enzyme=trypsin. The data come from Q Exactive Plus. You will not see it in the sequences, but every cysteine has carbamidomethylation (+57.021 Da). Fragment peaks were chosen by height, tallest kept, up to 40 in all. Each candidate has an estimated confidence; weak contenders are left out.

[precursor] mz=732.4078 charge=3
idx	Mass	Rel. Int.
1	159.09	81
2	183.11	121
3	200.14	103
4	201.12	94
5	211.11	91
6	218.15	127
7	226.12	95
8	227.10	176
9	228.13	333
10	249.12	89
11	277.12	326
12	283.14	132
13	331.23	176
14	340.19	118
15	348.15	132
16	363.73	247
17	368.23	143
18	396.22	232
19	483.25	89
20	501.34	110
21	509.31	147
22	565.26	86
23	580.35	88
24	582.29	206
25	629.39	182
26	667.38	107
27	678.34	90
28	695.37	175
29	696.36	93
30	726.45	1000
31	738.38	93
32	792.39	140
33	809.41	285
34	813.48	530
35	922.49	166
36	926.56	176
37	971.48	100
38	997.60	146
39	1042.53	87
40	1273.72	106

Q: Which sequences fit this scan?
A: INPELGNAIFEALSPGAGILAK
Posterior probability: 0.99

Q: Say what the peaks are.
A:
y8 726.45
y9 813.48
b2 228.13
int FE 277.12
b8 809.41
y8^2 363.73
int PGAGI 396.22
int PELGNA 582.29
y7 629.39
y10 926.56
int PE 227.10
y3 331.23
b9 922.49
int PGAGIL 509.31
y11 997.60
b8-NH3 792.39
int PGAG 283.14
int FEA 348.15
y2 218.15
int PEL 340.19
y5 501.34
y13 1273.72
a2 200.14
int PGA 226.12
y2-NH3 201.12
b7 738.38
b2-NH3 211.11
int FE-CO 249.12

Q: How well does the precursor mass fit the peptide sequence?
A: The mass error is +0.8 ppm, as the calculated m/z is 732.4072.